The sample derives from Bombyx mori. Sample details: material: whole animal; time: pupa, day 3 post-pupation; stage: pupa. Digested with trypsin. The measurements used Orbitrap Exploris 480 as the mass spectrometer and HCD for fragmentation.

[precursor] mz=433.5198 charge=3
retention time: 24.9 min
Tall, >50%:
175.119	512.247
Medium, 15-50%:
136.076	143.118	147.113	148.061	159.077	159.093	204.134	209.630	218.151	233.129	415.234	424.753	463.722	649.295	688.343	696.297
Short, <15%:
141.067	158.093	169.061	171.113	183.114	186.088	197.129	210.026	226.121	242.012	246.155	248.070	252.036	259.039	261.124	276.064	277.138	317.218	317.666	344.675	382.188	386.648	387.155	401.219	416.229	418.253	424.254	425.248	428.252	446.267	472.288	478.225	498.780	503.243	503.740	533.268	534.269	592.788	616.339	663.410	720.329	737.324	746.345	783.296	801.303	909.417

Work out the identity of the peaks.
175.119 → y1
418.253 → y3
209.630 → y3^2
317.666 → y5^2
382.188 → y6^2
463.722 → y7^2
512.247 → y8^2
276.064 → b2
158.093 → y1-NH3
746.345 → y6-NH3
909.417 → y7-NH3
503.243 → y8-H2O^2
248.070 → a2
136.076 → Y immonium
503.740 → y8-H2O^2 M+1

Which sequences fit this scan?
  DC(cam)PYETDSRR (confidence 99%)

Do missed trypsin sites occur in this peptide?
Count: 1. Location: after R9.

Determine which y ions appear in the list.
y1, y3, y5, y6, y7 and y8.

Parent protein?
Secreted protein acidic and rich in cysteine (732958, Q1HPY3), residues 123 to 132.

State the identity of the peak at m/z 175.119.
The signal at m/z 175.119 is annotated y1: the last residue (R), charge 1+.